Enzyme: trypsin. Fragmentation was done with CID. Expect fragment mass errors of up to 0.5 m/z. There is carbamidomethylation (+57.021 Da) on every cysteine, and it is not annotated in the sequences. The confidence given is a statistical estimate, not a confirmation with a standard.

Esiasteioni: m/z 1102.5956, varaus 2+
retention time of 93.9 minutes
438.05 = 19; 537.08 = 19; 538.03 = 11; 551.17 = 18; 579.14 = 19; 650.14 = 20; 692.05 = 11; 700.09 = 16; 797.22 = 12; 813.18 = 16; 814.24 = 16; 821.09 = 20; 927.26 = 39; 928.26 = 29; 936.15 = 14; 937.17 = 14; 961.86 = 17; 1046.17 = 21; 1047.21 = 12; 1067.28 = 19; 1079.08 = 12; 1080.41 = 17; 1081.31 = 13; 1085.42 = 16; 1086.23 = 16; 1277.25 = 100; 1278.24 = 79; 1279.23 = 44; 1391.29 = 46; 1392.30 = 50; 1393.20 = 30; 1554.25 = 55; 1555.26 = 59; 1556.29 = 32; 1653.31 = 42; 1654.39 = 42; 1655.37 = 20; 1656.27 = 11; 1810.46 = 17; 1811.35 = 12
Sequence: IPAIGVVYNPIMDELFTGVR (very strong)
Formula: C102H162N24O28S
Intensity explained: 48%
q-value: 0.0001
Neutral mass: 2203.177 Da
Annotated peaks: 551.17 [b6], 579.14 [y5], 650.14 [b7], 692.05 [y6], 813.18 [b8], 821.09 [y7], 927.26 [b9], 928.26 [b9 isotope], 936.15 [y8], 961.86 [y17^2+], 1046.17 [y19^2+], 1067.28 [y9], 1277.25 [y11], 1278.24 [y11 isotope], 1391.29 [y12], 1392.30 [y12 isotope]